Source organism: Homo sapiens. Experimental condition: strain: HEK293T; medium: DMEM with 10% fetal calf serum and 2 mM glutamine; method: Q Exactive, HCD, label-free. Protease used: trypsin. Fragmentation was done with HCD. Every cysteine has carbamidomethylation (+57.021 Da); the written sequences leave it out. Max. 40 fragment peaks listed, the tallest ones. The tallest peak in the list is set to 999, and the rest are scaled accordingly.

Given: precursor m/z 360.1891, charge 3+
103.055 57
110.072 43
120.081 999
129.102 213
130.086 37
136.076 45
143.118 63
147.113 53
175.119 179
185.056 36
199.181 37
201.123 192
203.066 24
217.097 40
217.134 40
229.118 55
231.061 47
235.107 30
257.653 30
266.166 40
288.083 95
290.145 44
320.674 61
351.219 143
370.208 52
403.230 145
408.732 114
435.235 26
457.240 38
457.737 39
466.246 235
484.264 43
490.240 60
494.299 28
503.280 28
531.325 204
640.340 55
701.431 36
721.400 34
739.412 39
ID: FDDGIKLDR, confident, 99%
Monoisotopic mass: 1077.5455 Da
Error: -0.0 ppm
Backbone bonds with an ion: 7 of 8
Protein: Trimethylguanosine synthase (TGS1, Q96RS0)
Position in protein: 658-666
Observed mass: 1077.545 Da
Assigned peaks:
103.055 57 none
110.072 43 none
120.081 999 immonium F
129.102 213 none
130.086 37 none
136.076 45 none
143.118 63 none
147.113 53 none
175.119 179 y1
185.056 36 none
199.181 37 none
201.123 192 int. LD-CO
203.066 24 int. DD-CO
217.097 40 none
217.134 40 none
229.118 55 int. LD
231.061 47 int. DD
235.107 30 a2
257.653 30 y4-NH3 2+
266.166 40 y4 2+
288.083 95 int. DDG
290.145 44 y2
320.674 61 none
351.219 143 y6 2+
370.208 52 none
403.230 145 y3
408.732 114 y7 2+
435.235 26 none
457.240 38 y8-H2O 2+
457.737 39 y8-NH3 2+
466.246 235 y8 2+
484.264 43 none
490.240 60 none
494.299 28 none
503.280 28 none
531.325 204 y4
640.340 55 none
701.431 36 y6
721.400 34 none
739.412 39 none